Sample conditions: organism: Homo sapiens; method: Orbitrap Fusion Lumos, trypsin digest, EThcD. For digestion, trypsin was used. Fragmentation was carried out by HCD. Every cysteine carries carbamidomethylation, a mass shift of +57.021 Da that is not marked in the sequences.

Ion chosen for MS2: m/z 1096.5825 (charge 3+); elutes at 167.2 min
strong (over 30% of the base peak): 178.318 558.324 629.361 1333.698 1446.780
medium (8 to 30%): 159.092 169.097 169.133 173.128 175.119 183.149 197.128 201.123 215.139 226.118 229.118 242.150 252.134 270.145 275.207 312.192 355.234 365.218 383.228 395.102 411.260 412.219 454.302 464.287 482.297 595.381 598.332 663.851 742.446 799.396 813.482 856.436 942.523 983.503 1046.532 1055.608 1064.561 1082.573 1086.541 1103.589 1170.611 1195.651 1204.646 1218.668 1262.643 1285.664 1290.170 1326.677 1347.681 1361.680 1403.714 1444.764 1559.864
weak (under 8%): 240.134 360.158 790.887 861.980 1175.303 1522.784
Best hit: APTLVLDDGTVLMDSSLILDYLEALAPADKK
Chance of being right: 0.99
Modified residues: none
Molecular formula: C147H243N33O49S
Calculated monoisotopic mass: 3286.7258 Da
Matched intensity: 66%
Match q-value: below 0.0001
Order taken from the database: A1-P2, D7-T10, M13-L17, P27-D29
Labelled peaks: 275.207 [y2+]; 558.324 [y5+]; 629.361 [y6+]; 742.446 [y7+]; 813.482 [y8+]; 942.523 [y9+]; 1055.608 [y10+]; 1218.668 [y11+]; 1333.698 [y12+]; 1446.780 [y13+]; 1559.864 [y14+]; 1103.589 [y20++]; 1403.714 [y26++]; 169.097 [b2+]; 270.145 [b3+]; 383.228 [b4+]; 482.297 [b5+]; 595.381 [b6+]; 983.503 [b10+]; 1082.573 [b11+]; 1195.651 [b12+]; 252.134 [b3-H2O+]; 365.218 [b4-H2O+]; 464.287 [b5-H2O+]; 1064.561 [b11-H2O+]; 242.150 [a3+]; 355.234 [a4+]; 454.302 [a5+]; 173.128 [int. TV-CO]; 197.128 [int. TL-H2O]; 201.123 [int. TV]; 215.139 [int. TL]; 229.118 [int. LD]; 240.134 [int. APA]; 312.192 [int. PTL]; 360.158 [int. LMD]; 411.260 [int. PTLV]; 412.219 [int. PADK]